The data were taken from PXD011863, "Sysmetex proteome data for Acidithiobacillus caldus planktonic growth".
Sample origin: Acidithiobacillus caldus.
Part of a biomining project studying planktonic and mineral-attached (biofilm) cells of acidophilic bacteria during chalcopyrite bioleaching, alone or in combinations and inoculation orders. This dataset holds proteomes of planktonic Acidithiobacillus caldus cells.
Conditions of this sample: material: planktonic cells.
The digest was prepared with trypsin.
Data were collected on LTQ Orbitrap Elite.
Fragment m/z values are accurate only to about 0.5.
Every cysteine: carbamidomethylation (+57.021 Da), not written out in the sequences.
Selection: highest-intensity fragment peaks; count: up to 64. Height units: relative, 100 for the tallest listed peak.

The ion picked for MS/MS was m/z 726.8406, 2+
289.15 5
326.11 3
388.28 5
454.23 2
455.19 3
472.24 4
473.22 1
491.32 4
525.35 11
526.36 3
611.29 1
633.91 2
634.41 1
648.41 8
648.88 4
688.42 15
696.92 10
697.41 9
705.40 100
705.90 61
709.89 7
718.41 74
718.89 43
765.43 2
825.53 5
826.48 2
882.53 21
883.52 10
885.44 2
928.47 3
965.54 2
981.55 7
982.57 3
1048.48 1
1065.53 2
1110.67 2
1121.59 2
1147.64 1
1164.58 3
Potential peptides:
- [Carbamyl]-NGQEVGHYHVGGR, 0.65
- none of these, 0.35
Peak annotations: y3 289.15 | y4 388.28 | y5 525.35 | y6 688.42 | y7 825.53 | y8 882.53 | y9 981.55 | y9++ 491.32 | y10 1110.67 | y12++ 648.41 | b4 472.24 | b7 765.43 | b8 928.47 | b9 1065.53 | b10 1164.58 | b3-NH3 326.11 | b4-H2O 454.23 | b4-NH3 455.19 | b6-NH3 611.29 | b9-NH3 1048.48 | b10-NH3 1147.64 | b4 isotope 473.22 | y5 isotope 526.36 | y7 isotope 826.48 | y8 isotope 883.52 | y9 isotope 982.57